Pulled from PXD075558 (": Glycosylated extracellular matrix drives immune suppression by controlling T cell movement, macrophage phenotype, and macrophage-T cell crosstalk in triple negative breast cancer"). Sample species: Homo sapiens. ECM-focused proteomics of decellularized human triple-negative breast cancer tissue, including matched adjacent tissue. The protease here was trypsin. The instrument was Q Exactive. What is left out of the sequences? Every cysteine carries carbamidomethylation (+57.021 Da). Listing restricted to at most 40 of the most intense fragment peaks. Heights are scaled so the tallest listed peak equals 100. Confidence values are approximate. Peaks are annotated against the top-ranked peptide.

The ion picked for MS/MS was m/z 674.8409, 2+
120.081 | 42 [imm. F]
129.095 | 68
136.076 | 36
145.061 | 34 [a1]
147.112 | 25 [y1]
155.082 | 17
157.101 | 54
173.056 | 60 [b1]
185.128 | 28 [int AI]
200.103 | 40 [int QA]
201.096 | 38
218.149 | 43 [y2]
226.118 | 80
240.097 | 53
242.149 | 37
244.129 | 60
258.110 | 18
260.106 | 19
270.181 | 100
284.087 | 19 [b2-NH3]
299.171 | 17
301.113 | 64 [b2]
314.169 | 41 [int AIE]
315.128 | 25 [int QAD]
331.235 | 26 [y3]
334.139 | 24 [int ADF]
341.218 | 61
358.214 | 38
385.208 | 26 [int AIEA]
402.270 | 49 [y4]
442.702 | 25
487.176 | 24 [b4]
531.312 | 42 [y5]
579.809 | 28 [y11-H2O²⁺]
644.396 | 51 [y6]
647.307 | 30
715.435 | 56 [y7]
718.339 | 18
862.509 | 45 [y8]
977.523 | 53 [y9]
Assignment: (carb)-EQADFAIEALAK
Assignment confidence: 70%
Next best: (carb)-EQADFALEALAK, 20%
Leucine and isoleucine cannot be told apart here.
Measured neutral mass: 1347.667 Da